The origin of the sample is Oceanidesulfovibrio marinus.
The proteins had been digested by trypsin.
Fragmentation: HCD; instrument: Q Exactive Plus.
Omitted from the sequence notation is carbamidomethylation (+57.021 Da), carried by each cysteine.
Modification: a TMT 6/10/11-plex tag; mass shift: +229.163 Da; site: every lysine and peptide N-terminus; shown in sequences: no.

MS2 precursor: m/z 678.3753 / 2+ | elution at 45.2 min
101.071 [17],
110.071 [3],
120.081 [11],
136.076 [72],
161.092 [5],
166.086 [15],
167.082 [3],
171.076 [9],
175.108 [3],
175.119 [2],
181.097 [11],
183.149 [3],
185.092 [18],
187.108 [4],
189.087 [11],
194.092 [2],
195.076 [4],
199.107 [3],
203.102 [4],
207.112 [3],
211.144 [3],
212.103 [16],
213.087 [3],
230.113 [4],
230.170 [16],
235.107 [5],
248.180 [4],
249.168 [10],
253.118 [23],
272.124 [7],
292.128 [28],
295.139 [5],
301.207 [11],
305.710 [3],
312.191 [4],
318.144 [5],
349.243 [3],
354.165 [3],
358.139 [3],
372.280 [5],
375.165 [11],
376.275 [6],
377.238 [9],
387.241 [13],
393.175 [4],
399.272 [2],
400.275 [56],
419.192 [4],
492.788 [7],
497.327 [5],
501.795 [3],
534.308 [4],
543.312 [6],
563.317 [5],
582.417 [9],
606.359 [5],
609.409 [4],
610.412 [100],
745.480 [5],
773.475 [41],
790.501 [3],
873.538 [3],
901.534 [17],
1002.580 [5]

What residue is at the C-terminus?
Phenylalanine (F).

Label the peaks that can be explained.
166.086 [y1 +F], 253.118 [y2 +S], 354.165 [y3 +T], 301.207 [b1 +A], 400.275 [b2 +V], 497.327 [b3 +P], 610.412 [b4 +I], 773.475 [b5 +Y], 901.534 [b6 +Q], 1002.580 [b7 +T], 235.107 [y2-H2O], 372.280 [a2], 582.417 [a4], 745.480 [a5], 873.538 [a6], 161.092 [TS-CO internal], 171.076 [TS-H2O internal], 175.108 [TT-CO internal], 183.149 [PI-CO internal], 185.092 [TT-H2O internal], 189.087 [TS internal], 203.102 [TT internal], 211.144 [PI internal], 212.103 [QT-H2O internal], 230.113 [QT internal], 292.128 [YQ internal], 375.165 [YQT-H2O internal], 393.175 [YQT internal], 101.071 [immonium Q], 120.081 [immonium F], 136.076 [immonium Y], 230.170 [tag ion]

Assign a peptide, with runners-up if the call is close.
AVPIYQTTSF [very high]

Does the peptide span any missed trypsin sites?
There are none.

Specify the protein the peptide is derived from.
Aminotransferase class V-fold PLP-dependent enzyme (E8L03_00025, A0ABX6N9W3), residues 25 to 34; it is shared, with other genes numbering 1.